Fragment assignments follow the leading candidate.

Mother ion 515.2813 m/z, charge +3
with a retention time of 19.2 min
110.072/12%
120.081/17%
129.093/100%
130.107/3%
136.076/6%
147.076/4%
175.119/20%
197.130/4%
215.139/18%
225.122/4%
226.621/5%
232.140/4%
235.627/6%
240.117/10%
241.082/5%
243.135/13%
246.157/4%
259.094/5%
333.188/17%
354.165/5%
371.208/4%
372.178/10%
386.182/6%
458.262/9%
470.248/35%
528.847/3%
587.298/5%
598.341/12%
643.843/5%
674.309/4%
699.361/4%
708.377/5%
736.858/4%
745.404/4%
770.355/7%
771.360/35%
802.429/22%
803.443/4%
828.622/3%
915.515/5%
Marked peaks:
y1 175.12
y2 232.14
y3 333.19
y4 470.25
y4++ 235.63
y5 598.34
y6 745.40
y7 802.43
y8 915.52
y8++ 458.26
y10++ 587.30
y11++ 643.84
y12++ 708.38
y4-H2O++ 226.62
y12-H2O++ 699.36
int EL-CO 215.14
int EL-H2O 225.12
int EE-H2O 241.08
int EL 243.14
int EE 259.09
int ELE-H2O 354.17
int ELE 372.18
immonium H 110.07
immonium F 120.08
Candidates:
1. KELEELGFKHTGR (0.99)
Precursor error: +4.3 ppm; Matched intensity: 55%; Bonds covered: 11 of 12; Protein match: DNA-directed RNA polymerase subunit beta (PF1564, Q8U0M3); Neutral mass: 1542.822 Da

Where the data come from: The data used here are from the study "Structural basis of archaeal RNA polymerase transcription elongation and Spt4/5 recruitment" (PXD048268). organism=Pyrococcus furiosus. Structure-function study of archaeal RNA polymerase and Spt4/5 in Pyrococcus furiosus. Affinity purification-mass spectrometry compared His-tagged RNA polymerase (rpoD-tagged strain) pulldowns with a His-tag-only control strain to identify interacting proteins, four replicates each. The protein sample was treated with trypsin for digestion. Data were collected on Q Exactive HF.